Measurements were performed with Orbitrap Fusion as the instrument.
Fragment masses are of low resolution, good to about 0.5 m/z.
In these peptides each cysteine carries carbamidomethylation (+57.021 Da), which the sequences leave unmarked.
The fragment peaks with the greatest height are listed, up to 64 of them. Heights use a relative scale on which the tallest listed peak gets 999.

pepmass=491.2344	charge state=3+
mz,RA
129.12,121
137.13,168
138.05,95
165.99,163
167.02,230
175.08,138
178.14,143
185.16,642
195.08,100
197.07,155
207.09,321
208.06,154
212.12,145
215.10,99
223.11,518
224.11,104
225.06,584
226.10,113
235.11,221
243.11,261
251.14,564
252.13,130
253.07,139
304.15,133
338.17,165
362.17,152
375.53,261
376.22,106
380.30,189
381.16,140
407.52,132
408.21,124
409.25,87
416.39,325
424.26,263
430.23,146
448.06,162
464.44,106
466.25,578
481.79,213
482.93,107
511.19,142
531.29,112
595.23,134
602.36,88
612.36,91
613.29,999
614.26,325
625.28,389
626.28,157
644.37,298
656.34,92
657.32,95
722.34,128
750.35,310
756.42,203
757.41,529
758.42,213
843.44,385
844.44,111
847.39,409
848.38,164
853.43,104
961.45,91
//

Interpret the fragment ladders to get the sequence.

The neutral mass is 1470.681 Da for the 3+ precursor at m/z 491.2344.

y series, C-terminal residue first, counted from water plus a proton (19.018):
y? 185.16: +166.14 = a gap, left open
y? 409.25: +224.09 = a gap that fits H + S (order open)
y? 466.25: +57.00 = G
y? 613.29: +147.04 = F
y? 750.35: +137.06 = H
y? 847.39: +97.04 = P
y? 961.45: +114.06 = N
Step from the last y ion to MH+: 510.24 = a gap, left open

b series, N-terminal end first, starting from the mass of a proton (1.007):
b2 251.14: +250.13 = a gap that fits H + L/I, or S + Y (order open)
b3 380.30: +129.16 = E
b4 511.19: +130.89 = M
b5 625.28: +114.09 = N
b6 722.34: +97.06 = P

Partial sequence: <250.13>EMNPHFG<224.09><166.14>.

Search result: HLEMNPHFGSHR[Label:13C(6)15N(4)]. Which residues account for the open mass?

HL accounts for the 250.13 gap (calc. 250.143).
SH accounts for the 224.09 gap (calc. 224.091).
R[Label:13C(6)15N(4)] accounts for the 166.14 gap (calc. 166.109).
Total: 1470.681 Da calculated, 1470.681 Da from the precursor.

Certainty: 0.99
Fragment assignments:
613.29 → y5
185.16 → y1
466.25 → y4
251.14 → b2
223.11 → a2
847.39 → y7
625.28 → b5
614.26 → y5 isotope
750.35 → y6
644.37 → b11²⁺
424.26 → y7²⁺
380.30 → b3
848.38 → y7 isotope
626.28 → b5 isotope
430.23 → b7²⁺
511.19 → b4
722.34 → b6
961.45 → y8
409.25 → y3